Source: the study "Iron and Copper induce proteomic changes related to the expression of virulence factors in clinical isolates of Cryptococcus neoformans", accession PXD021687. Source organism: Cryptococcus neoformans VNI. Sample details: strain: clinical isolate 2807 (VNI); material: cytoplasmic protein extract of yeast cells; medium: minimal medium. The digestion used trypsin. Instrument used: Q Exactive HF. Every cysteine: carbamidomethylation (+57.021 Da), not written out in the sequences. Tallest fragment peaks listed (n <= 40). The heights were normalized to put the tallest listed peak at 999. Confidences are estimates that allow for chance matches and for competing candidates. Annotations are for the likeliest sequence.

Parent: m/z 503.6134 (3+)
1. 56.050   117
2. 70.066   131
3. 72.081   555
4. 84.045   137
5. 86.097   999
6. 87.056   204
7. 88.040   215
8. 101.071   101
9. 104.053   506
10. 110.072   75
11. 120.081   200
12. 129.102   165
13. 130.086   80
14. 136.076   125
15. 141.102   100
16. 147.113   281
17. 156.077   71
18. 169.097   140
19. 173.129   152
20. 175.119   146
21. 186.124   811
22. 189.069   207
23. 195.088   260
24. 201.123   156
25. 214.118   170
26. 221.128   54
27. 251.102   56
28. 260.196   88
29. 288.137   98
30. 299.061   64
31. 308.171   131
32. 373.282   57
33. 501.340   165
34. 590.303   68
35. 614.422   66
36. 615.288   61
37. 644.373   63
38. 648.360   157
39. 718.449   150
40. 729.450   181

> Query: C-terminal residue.
Lysine, i.e. K.

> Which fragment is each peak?
147.113 [y1 +K], 260.196 [y2 +I], 373.282 [y3 +L], 501.340 [y4 +Q], 614.422 [y5 +I], 729.450 [y6 +D], 648.360 [y11++], 214.118 [b2 +NV], 129.102 [y1-H2O], 130.086 [y1-NH3], 87.056 [a1], 186.124 [a2], 195.088 [int GH], 308.171 [int GHI], 72.081 [imm(V)], 84.045 [imm(Q-NH3)], 86.097 [imm(L/I)], 88.040 [imm(D)], 101.071 [imm(Q)], 104.053 [imm(M)], 110.072 [imm(H)]

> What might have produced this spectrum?
* NVGHIQMDIQLIK (99%)